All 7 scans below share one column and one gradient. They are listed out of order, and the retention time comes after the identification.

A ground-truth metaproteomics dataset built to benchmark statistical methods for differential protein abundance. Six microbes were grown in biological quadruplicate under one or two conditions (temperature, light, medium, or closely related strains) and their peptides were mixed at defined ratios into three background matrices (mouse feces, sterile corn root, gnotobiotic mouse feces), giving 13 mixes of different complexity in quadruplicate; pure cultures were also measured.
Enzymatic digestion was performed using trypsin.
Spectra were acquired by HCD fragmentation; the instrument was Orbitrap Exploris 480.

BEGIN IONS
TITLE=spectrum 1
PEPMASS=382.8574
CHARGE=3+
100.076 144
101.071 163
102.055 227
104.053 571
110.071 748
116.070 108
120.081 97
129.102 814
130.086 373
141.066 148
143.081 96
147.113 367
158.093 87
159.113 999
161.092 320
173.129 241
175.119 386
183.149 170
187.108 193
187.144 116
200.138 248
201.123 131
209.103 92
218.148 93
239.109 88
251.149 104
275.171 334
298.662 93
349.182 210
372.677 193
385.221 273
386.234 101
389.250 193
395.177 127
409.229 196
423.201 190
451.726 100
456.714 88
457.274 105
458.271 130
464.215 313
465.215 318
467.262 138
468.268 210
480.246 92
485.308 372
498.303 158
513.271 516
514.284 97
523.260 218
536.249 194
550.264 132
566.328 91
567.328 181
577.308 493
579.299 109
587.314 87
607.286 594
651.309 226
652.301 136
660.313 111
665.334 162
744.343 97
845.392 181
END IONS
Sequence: TSLTHAMTER
Conf.: high, 99%
Next best: none
Annotated peaks: 110.071 -> H immonium, 607.286 -> y5, 104.053 -> M immonium, 175.119 -> y1, 161.092 -> a2, 102.055 -> E immonium, 523.260 -> y9++, 536.249 -> y4, 372.677 -> y6++, 423.201 -> y7++, 845.392 -> y7, 744.343 -> y6, 158.093 -> y1-NH3
Another precursor seems to contribute: VREQM(ox)PIGAK/3 at m/z 382.21, with 147.113 -> y1, 218.148 -> y2, 275.171 -> y3, 385.221 -> b3, 485.308 -> y5, 660.313 -> b5
Eluted at 39.7 min

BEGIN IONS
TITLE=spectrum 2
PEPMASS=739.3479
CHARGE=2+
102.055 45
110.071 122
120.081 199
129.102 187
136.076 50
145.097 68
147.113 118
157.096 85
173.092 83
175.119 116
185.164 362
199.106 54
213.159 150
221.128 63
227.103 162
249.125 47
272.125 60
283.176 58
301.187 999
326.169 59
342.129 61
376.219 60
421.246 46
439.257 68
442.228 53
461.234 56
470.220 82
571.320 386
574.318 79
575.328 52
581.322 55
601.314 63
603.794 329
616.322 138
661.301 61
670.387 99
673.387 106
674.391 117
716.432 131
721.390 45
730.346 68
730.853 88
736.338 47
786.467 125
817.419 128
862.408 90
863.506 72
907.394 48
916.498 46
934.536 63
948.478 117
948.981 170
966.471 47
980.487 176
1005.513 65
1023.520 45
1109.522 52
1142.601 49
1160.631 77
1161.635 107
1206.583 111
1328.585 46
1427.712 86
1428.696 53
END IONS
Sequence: GVDPEYM(ox)VPGLER
Conf.: fairly high, 90%
Next best: none
Annotated peaks: 571.320 -> y5, 603.794 -> y10++, 129.102 -> a2, 980.487 -> y8, 817.419 -> y7, 175.119 -> y1, 1206.583 -> y10, 670.387 -> y6, 730.853 -> precursor-NH3++, 157.096 -> b2, 730.346 -> precursor-H2O++, 661.301 -> y11++, 342.129 -> internal DPE, 272.125 -> b3, 1109.522 -> y9, 136.076 -> Y immonium, 907.394 -> b8, 102.055 -> E immonium
Eluted at 85.1 min

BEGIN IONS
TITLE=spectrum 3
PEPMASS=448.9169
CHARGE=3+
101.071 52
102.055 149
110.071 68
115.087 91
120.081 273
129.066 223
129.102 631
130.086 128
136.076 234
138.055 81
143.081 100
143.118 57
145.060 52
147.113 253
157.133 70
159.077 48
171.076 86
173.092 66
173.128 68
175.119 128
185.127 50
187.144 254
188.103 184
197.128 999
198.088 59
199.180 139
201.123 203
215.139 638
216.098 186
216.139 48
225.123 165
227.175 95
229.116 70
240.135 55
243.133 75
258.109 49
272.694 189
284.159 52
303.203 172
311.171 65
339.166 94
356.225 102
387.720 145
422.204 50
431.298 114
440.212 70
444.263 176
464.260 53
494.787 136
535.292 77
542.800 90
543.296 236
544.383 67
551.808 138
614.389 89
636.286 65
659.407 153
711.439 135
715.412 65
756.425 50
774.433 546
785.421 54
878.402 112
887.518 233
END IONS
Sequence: EINTLDDLKGVK
Conf.: high, 99%
Next best: none
Annotated peaks: 215.139 -> a2, 129.102 -> y1-H2O, 774.433 -> y7, 147.113 -> y1, 543.296 -> y10-NH3++, 887.518 -> y8, 201.123 -> internal LD-CO, 272.694 -> y5++, 216.098 -> internal NT, 188.103 -> internal NT-CO, 444.263 -> y8++, 303.203 -> y3, 225.123 -> b2-H2O, 659.407 -> y6, 102.055 -> a1, 387.720 -> y7++, 551.808 -> y10++, 494.787 -> y9++, 130.086 -> y1-NH3, 431.298 -> y4, 339.166 -> b3-H2O, 542.800 -> y10-H2O++, 243.133 -> b2, 229.116 -> internal LD, 440.212 -> b4-H2O, 544.383 -> y5, 198.088 -> internal NT-H2O, 756.425 -> y7-H2O
Eluted at 64.5 min

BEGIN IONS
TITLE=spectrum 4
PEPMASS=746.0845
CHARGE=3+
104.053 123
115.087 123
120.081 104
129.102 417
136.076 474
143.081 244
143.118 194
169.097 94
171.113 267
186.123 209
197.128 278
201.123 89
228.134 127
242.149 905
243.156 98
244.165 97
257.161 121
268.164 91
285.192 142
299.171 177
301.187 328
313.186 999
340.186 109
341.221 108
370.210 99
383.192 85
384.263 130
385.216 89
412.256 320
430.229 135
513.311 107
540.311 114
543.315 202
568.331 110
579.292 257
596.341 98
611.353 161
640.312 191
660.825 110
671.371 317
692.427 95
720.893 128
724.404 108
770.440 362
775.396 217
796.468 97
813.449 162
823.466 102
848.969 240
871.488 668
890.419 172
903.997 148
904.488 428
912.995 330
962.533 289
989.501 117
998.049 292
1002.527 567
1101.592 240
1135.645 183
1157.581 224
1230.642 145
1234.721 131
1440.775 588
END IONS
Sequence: AAVAVQAGKPLEVMTVQLEGPK
Conf.: high, 99%
Next best: none
Annotated peaks: 313.186 -> b4, 242.149 -> b3, 871.488 -> y8, 1440.775 -> y13, 1002.527 -> y9, 904.488 -> y17-NH3++, 129.102 -> y1-H2O, 770.440 -> y7, 912.995 -> y17++, 301.187 -> y3, 412.256 -> b5, 671.371 -> y6, 998.049 -> y19++, 962.533 -> y18++, 171.113 -> internal AV, 143.081 -> b2, 1101.592 -> y10, 848.969 -> y16++, 186.123 -> internal GK, 543.315 -> y5, 143.118 -> internal AV-CO, 1135.645 -> b12, 299.171 -> internal AVQ, 813.449 -> y15++, 611.353 -> b7, 1230.642 -> y11, 285.192 -> a4, 430.229 -> y4, 1234.721 -> b13, 384.263 -> a5, 720.893 -> y13++, 228.134 -> internal VQ, 104.053 -> M immonium, 115.087 -> a2, 257.161 -> internal AGK, 540.311 -> b6, 568.331 -> b12++, 340.186 -> internal PLE, 341.221 -> internal VQL, 370.210 -> internal AVQA, 796.468 -> b9, 244.165 -> y2, 385.216 -> internal QAGK, 201.123 -> internal TV
Eluted at 94.7 min

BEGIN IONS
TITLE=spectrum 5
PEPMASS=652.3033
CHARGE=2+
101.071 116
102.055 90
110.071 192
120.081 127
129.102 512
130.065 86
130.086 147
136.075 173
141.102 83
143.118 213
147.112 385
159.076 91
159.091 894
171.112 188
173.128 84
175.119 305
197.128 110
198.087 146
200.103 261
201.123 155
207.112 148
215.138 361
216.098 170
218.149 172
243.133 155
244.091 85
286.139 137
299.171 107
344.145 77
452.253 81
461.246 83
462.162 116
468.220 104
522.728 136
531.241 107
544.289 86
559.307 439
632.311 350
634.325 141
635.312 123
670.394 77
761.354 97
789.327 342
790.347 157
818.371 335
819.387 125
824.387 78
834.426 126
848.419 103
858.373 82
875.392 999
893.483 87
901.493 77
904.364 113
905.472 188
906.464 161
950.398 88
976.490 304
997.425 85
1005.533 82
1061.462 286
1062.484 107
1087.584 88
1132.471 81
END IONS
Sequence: ELWGGEGNANTR
Conf.: high, 99%
Next best: none
Annotated peaks: 875.392 -> y9, 159.091 -> W immonium, 215.138 -> a2, 632.311 -> y6, 818.371 -> y8, 175.119 -> y1, 1061.462 -> y10, 243.133 -> b2, 522.728 -> y10-NH3++, 531.241 -> y10++, 468.220 -> b4-H2O, 761.354 -> y7, 102.055 -> a1, 244.091 -> internal GGE, 461.246 -> y4, 858.373 -> y9-NH3
Eluted at 57.1 min

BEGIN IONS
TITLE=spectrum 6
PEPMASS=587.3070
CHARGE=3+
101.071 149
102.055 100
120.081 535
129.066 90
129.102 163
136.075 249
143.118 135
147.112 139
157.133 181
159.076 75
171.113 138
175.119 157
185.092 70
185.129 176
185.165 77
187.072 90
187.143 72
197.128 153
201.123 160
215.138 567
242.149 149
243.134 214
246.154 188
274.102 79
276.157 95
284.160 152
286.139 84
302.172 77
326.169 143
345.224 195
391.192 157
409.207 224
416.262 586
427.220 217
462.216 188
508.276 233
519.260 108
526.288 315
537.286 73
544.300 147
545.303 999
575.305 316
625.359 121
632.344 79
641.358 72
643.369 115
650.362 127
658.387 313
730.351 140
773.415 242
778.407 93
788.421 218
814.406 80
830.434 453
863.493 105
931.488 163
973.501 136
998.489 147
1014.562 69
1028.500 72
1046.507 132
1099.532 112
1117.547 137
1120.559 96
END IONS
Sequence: EITTVVADTGDIEAVAR
Conf.: high, 99%
Next best: none
Annotated peaks: 545.303 -> y5, 416.262 -> y4, 215.138 -> a2, 830.434 -> y8, 526.288 -> b5-H2O, 658.387 -> y6, 773.415 -> y7, 427.220 -> b4-H2O, 243.134 -> b2, 345.224 -> y3, 246.154 -> y2, 931.488 -> y9, 201.123 -> internal TV, 175.119 -> y1, 284.160 -> internal TTV-H2O, 242.149 -> internal AVA, 544.300 -> b5, 326.169 -> b3-H2O, 171.113 -> internal VA, 1117.547 -> y11, 143.118 -> internal VA-CO, 1046.507 -> y10, 625.359 -> b6-H2O, 643.369 -> b6, 1099.532 -> y11-H2O, 102.055 -> a1, 187.072 -> internal AD, 286.139 -> internal VAD, 274.102 -> internal DTG, 302.172 -> internal TTV, 159.076 -> internal TG, 1028.500 -> y10-H2O, 641.358 -> y6-NH3
Eluted at 96.2 min

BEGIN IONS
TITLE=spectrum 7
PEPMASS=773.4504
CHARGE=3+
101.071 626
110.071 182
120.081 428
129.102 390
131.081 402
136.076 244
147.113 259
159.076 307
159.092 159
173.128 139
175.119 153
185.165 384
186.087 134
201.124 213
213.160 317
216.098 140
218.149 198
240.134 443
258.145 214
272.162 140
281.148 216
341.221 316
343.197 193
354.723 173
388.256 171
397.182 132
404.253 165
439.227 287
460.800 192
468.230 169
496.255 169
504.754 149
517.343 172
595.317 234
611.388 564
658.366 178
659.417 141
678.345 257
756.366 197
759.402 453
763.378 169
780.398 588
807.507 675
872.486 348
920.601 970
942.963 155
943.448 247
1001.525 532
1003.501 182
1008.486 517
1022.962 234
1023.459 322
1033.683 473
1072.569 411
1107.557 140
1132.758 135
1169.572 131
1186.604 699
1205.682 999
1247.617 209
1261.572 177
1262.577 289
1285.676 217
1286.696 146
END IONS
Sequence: KAVAAGIPVILVNAEINQEGLAK
Conf.: high, 99%
Next best: none
Annotated peaks: 920.601 -> b10, 1186.604 -> y11, 807.507 -> b9, 101.071 -> Q immonium, 611.388 -> b7, 1001.525 -> y9, 1033.683 -> b11, 759.402 -> y7, 1072.569 -> y10, 129.102 -> y1-H2O, 872.486 -> y8, 147.113 -> y1, 1285.676 -> y12, 201.124 -> y2-NH3, 218.149 -> y2, 460.800 -> b10++, 354.723 -> b8++, 517.343 -> b11++, 388.256 -> y4, 404.253 -> b9++, 659.417 -> b14++, 1132.758 -> b12, 1169.572 -> y11-NH3
Eluted at 109.2 min